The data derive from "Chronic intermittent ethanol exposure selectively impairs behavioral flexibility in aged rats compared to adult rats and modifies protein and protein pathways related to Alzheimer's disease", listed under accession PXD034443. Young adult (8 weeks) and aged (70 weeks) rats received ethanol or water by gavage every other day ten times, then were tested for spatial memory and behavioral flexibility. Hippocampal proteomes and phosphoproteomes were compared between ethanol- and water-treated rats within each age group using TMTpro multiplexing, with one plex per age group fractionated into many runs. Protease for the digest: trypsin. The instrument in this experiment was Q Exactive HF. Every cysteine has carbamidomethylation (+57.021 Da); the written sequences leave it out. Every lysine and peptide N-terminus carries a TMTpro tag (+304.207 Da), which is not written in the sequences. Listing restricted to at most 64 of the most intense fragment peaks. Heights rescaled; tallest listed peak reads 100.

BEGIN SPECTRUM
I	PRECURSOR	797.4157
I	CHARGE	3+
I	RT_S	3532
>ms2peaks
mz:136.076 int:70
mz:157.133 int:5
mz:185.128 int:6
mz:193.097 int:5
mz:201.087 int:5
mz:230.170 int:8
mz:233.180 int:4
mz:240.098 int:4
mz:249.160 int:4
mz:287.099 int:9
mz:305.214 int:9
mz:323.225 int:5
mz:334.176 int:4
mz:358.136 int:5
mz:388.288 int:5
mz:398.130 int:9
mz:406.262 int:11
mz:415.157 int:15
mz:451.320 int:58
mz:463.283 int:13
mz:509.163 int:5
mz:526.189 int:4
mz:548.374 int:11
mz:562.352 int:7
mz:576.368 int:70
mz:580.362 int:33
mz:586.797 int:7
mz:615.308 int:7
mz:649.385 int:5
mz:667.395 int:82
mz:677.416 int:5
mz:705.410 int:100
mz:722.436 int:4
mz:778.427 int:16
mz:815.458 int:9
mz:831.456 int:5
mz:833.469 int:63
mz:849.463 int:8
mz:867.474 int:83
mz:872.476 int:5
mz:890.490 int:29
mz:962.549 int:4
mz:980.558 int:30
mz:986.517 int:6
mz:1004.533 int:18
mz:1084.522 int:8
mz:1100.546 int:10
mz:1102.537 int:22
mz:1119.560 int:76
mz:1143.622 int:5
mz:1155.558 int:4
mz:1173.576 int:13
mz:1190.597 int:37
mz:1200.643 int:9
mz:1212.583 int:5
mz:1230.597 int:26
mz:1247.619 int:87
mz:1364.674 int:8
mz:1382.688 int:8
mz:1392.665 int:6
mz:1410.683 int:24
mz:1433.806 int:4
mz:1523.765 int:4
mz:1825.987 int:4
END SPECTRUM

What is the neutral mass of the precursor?
2389.225 Da, where the mass equals 3 times (m/z − 1.00728).

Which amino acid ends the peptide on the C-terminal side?
Residue: lysine (K).

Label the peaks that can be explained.
451.320 y1 +K; 580.362 y2 +E; 667.395 y3 +S; 867.474 y5 +AE; 980.558 y6 +L; 1143.622 y7 +Y; 1200.643 y8 +G; 406.262 b1 +T; 463.283 b2 +G; 576.368 b3 +L; 705.410 b4 +E; 833.469 b5 +Q; 890.490 b6 +G; 1004.533 b7 +N; 1119.560 b8 +D; 1190.597 b9 +A; 1247.619 b10 +G; 1410.683 b11 +Y; 1523.765 b12 +L; 562.352 y2-H2O; 649.385 y3-H2O; 778.427 y4-H2O; 849.463 y5-H2O; 962.549 y6-H2O; 815.458 b5-H2O; 872.476 b6-H2O; 986.517 b7-H2O; 1102.537 b8-NH3; 1173.576 b9-NH3; 1230.597 b10-NH3; 1392.665 b11-H2O; 548.374 a3; 677.416 a4; 1382.688 a11; 157.133 int(LA-CO); 185.128 int(LA); 201.087 int(AE); 287.099 int(GND); 334.176 int(GYL); 358.136 int(GNDA); 415.157 int(QGND); 136.076 imm(Y); 305.214 cleaved tag

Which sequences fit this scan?
TGLEQGNDAGYLAESEK
Estimated probability: 99%
Alternative assignments: -

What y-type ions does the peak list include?
y1, y2, y3, y5, y6, y7 and y8.

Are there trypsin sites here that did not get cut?
It has none.

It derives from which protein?
Trifunctional enzyme subunit alpha, mitochondrial (Hadha, Q64428), residues 310 to 326.